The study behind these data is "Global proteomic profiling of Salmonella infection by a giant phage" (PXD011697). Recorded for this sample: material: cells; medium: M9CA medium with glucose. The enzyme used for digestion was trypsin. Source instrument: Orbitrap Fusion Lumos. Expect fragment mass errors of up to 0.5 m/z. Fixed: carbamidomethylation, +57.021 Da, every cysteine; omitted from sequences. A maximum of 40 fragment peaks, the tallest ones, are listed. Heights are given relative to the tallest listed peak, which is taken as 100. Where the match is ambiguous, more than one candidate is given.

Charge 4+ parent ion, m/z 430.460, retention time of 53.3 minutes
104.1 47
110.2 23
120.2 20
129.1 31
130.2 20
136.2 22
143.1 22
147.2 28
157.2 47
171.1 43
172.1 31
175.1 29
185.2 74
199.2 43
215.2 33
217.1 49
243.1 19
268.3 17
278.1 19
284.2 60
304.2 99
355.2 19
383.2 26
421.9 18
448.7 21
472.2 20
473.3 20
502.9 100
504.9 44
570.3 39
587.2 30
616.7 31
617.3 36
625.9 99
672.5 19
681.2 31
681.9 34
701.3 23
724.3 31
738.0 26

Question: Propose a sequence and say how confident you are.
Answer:
1. MLLELDHRYEDER (0.99)

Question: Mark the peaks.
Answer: 502.9 -> y7++, 304.2 -> y2, 217.1 -> a2, 104.1 -> M immonium, 157.2 -> y1-H2O, 504.9 -> b8++, 616.7 -> y9++, 681.2 -> y10++, 175.1 -> y1, 738.0 -> y11++, 110.2 -> H immonium, 136.2 -> Y immonium, 672.5 -> y10-H2O++